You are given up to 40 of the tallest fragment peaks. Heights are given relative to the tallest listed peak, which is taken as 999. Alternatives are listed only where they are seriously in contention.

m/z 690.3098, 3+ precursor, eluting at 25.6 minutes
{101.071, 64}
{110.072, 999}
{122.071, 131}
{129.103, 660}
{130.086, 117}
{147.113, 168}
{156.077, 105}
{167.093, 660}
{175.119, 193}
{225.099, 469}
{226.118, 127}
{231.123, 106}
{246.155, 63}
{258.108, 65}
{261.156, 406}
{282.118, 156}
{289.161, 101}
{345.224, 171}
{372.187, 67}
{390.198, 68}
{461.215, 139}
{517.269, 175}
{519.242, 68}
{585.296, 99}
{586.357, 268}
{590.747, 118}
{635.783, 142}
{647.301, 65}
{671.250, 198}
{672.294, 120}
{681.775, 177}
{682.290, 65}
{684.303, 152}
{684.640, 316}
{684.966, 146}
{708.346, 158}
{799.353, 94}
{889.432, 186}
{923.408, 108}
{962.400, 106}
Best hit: [+57.0215]-HSHHDKHEDNKQEENK (very low) / H[+57.0215]SHHDKHEDNKQEENK (very low) / HSHH[+57.0215]DKHEDNKQEENK (very low) / HSH[+57.0215]HDKHEDNKQEENK (very low)
Too few site-determining ions to place the modification firmly.
Labelled peaks (top candidate): 147.113 is y1 | 261.156 is y2 | 390.198 is y3 | 519.242 is y4 | 647.301 is y5 | 889.432 is y7 | 635.783 is y10(2+) | 282.118 is b2 | 799.353 is b6 | 590.747 is b9(2+) | 129.103 is y1-18 | 130.086 is y1-17 | 372.187 is y3-18 | 167.093 is a1 | 684.303 is prec-18(3+) | 684.640 is prec-17(3+) | 225.099 is int(SH) | 258.108 is int(QE) | 101.071 is imm(Q) | 110.072 is imm(H)

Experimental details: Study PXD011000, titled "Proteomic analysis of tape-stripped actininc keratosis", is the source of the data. Species sampled: Homo sapiens. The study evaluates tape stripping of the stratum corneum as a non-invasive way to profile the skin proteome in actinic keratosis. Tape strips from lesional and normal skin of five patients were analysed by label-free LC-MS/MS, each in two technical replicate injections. The peptides result from digestion with trypsin. MS2 spectra: HCD, acquired on Q Exactive.